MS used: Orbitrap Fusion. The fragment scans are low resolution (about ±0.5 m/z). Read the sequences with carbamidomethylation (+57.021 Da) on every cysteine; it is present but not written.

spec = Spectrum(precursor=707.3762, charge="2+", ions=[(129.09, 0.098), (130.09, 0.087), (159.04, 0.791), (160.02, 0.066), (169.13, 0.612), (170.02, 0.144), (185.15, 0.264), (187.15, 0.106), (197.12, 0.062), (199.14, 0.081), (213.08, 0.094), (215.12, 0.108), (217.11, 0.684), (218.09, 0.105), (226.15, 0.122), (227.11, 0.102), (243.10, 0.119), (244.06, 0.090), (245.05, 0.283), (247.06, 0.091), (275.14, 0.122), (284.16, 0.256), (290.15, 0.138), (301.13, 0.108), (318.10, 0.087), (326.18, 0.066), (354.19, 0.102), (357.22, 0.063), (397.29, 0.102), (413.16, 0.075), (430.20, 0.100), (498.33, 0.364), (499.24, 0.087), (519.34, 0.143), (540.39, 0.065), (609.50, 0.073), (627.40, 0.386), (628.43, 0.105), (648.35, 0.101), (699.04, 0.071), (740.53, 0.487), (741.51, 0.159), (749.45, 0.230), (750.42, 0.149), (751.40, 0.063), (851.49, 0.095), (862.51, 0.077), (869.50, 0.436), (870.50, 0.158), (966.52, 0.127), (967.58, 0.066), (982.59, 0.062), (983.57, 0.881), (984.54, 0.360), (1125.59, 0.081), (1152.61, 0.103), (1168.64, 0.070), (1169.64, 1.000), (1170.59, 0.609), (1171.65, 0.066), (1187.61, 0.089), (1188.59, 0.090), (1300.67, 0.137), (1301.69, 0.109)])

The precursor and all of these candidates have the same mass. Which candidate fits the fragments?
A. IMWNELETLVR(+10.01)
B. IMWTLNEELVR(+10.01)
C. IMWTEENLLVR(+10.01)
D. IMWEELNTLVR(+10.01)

Option: A; peptide: IMWNELETLVR(+10.01). Matching the b and y ions to the spectrum gives 11 for A, 7 for B, 7 for C and 8 for D.

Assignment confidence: secure
Fragment matches: y1 = 185.15, y2 = 284.16, y3 = 397.29, y4 = 498.33, y5 = 627.40, y6 = 740.53, y7 = 869.50, y8 = 983.57, y9 = 1169.64, y10 = 1300.67, b2 = 245.05, y5-H2O = 609.50, y7-H2O = 851.49, y8-NH3 = 966.52, y9-NH3 = 1152.61, b3-H2O = 413.16, a2 = 217.11, imm. W = 159.04, y4 isotope = 499.24, y5 isotope = 628.43, y6 isotope = 741.51, y7 isotope = 870.50, y8-NH3 isotope = 967.58, y8 isotope = 984.54, y9 isotope = 1170.59, y10 isotope = 1301.69